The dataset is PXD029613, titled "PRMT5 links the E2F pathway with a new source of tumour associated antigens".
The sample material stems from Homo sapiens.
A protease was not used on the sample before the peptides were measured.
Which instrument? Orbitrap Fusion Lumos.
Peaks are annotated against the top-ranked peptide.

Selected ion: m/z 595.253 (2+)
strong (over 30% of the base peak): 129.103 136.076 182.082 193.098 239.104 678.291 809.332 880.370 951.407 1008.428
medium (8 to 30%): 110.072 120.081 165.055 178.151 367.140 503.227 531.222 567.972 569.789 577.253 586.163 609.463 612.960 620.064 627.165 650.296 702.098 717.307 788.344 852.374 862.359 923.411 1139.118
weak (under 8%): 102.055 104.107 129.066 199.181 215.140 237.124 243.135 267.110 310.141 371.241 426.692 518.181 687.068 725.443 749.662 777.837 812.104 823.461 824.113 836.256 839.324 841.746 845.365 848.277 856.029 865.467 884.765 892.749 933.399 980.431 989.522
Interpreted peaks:
182.082 → y1 +Y
239.104 → y2 +G
310.141 → y3 +A
531.222 → b4
678.291 → b5 +F
809.332 → b6 +M
880.370 → b7 +A
951.407 → b8 +A
1008.428 → b9 +G
862.359 → b7-18
933.399 → b8-18
237.124 → a2
503.227 → a4
650.296 → a5
852.374 → a7
923.411 → a8
980.431 → a9
129.066 → int. AG
267.110 → int. EH
102.055 → immonium E
110.072 → immonium H
120.081 → immonium F
136.076 → immonium Y
Top hit: YTEHFMAAGY
ID confidence: confident
Modifications: none; Formula: C55H72N12O16S; Bonds covered: 6 of 9; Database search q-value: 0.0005; Measured neutral mass: 1188.491 Da